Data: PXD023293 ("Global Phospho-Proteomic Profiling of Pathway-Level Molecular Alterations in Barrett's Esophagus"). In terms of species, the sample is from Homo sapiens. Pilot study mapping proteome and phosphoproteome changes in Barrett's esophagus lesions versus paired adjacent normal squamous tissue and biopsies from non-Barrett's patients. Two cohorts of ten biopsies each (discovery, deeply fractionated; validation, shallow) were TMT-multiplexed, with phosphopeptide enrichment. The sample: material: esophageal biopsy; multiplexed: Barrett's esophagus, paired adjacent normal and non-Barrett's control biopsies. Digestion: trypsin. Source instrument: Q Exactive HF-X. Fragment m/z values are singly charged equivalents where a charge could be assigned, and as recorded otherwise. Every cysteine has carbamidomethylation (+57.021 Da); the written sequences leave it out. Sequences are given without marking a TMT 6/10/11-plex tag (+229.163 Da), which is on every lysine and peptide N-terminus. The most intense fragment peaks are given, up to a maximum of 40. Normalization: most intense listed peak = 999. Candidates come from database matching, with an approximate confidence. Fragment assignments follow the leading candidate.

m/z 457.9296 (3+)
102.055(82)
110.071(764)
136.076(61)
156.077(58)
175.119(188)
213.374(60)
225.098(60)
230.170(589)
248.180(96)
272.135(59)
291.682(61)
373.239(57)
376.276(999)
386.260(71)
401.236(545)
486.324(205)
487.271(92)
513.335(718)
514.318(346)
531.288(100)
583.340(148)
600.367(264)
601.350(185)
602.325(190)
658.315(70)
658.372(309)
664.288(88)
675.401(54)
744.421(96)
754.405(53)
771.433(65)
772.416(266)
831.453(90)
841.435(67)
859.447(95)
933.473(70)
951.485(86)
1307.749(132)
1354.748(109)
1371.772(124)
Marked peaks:
mz,ion
110.071,imm H
225.098,internal SH
230.170,intact tag
291.682,y3-H2O++
373.239,a2
376.276,y1
401.236,b2
486.324,a3
513.335,y2
514.318,b3
583.340,b4-H2O
600.367,y3
601.350,b4
658.372,b5
744.421,a6
754.405,b6-H2O
771.433,y5
772.416,b6
831.453,a7
841.435,b7-H2O
859.447,b7
1371.772,parent
Rank 1: GNLSGNSHK
Est. probability: 99%
Formula: C52[13C]8H100N16[15N]2O18
Share of listed intensity explained: 79%
Backbone bonds with an ion: 7 of 8
Protein match: Arginine/serine-rich protein PNISR (PNISR, Q8TF01)
Protein positions: 647-655
Neutral mass: 1370.767 Da